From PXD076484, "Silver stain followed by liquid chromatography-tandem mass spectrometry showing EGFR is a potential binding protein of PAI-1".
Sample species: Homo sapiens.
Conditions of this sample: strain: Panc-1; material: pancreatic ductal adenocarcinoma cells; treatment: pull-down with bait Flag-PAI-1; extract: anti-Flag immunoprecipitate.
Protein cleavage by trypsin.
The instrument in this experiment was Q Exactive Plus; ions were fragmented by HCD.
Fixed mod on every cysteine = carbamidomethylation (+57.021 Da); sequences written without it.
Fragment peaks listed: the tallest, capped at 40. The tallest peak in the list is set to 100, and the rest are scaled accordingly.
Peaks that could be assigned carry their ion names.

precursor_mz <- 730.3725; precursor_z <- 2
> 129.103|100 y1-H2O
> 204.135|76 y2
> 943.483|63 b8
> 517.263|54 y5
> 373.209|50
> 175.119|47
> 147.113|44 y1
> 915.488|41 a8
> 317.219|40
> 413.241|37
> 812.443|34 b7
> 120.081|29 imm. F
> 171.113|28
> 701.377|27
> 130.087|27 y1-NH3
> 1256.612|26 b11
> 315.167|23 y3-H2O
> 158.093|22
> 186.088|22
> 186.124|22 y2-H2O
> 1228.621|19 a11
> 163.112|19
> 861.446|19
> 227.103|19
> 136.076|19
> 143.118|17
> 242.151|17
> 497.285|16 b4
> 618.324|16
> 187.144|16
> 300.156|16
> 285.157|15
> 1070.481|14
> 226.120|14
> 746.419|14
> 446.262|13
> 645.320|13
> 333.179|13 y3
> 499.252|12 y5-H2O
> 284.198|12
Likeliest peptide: (+26)-LSNRPAFMPSEGK
Match confidence: leaning, 70%
Not ruled out: (+26)-ISNRPAFMPSEGK (doubtful, 15%)
These differ only by I and L, which have the same mass.
Precursor neutral mass: 1458.730 Da